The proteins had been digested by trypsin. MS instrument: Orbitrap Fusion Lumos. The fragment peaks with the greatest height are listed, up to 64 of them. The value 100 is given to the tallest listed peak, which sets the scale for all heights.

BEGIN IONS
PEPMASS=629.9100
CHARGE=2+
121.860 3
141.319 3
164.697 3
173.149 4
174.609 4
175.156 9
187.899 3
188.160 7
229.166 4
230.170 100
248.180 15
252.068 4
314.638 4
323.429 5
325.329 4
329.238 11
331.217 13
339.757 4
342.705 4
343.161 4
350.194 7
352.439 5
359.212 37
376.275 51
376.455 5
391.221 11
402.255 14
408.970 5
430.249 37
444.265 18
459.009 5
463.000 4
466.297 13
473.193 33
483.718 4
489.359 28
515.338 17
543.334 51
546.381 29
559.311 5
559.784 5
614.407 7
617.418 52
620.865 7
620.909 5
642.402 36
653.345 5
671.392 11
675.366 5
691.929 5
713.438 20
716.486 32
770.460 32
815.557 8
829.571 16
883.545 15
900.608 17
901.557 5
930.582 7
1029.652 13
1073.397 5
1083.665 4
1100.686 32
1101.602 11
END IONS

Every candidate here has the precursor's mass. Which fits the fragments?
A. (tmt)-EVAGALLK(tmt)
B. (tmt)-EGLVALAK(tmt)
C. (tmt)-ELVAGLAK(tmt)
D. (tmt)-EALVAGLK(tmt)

D. The b and y ion matches total 6 for A, 4 for B, 6 for C and 14 for D.

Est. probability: 99%
Peak annotations:
| m/z | ion |
|---|---|
| 230.170 | tag ion |
| 617.418 | y4 |
| 376.275 | y1 |
| 543.334 | b3 |
| 359.212 | b1 |
| 430.249 | b2 |
| 642.402 | b4 |
| 716.486 | y5 |
| 770.460 | b6 |
| 546.381 | y3 |
| 489.359 | y2 |
| 713.438 | b5 |
| 515.338 | a3 |
| 900.608 | y7 |
| 829.571 | y6 |
| 883.545 | b7 |
| 402.255 | a2 |
| 331.217 | a1 |
| 614.407 | a4 |
| 620.909 | precursor-H2O(2+) |